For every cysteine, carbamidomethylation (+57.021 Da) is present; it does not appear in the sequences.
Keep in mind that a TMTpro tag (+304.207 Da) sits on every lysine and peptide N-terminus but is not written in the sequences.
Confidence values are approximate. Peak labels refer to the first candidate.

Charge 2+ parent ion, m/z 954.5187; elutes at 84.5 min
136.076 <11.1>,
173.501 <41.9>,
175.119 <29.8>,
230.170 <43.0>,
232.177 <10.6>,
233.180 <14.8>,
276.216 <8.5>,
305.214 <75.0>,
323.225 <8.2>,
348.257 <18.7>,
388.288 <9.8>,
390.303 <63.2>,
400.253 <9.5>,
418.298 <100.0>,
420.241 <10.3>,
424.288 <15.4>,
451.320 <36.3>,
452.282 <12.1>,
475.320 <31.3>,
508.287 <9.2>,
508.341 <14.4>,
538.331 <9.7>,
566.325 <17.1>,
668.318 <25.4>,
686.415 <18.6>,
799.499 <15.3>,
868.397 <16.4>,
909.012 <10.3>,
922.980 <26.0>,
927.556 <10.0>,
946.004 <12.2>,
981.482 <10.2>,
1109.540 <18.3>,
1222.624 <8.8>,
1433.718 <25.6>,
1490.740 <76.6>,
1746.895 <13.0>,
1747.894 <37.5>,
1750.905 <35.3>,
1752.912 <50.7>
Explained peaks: 175.119 is y1 | 508.287 is y4 | 668.318 is y5 | 868.397 is y7 | 981.482 is y8 | 1109.540 is y9 | 1222.624 is y10 | 1433.718 is y12 | 1490.740 is y13 | 418.298 is b1 | 475.320 is b2 | 686.415 is b4 | 799.499 is b5 | 927.556 is b6 | 390.303 is a1 | 946.004 is p-NH3++ | 566.325 is int. PNIQL | 136.076 is immonium Y | 305.214 is intact tag
Putative IDs:
1) IGPNIQLAECYGLR (confident)
Modified residues: only the fixed ones
Chemical formula: C78[13C]7H139N21[15N]2O24S
Calculated mass: 1907.0260 Da
Precursor mass error: -1.6 ppm
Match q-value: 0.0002
Taxon: Rattus norvegicus
Precursor neutral mass: 1907.023 Da

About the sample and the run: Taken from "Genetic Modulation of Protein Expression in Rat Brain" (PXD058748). The sample comes from Rattus norvegicus. The sample: material: whole brain. The digest was prepared with trypsin. Instrument and fragmentation method: Orbitrap Fusion, HCD.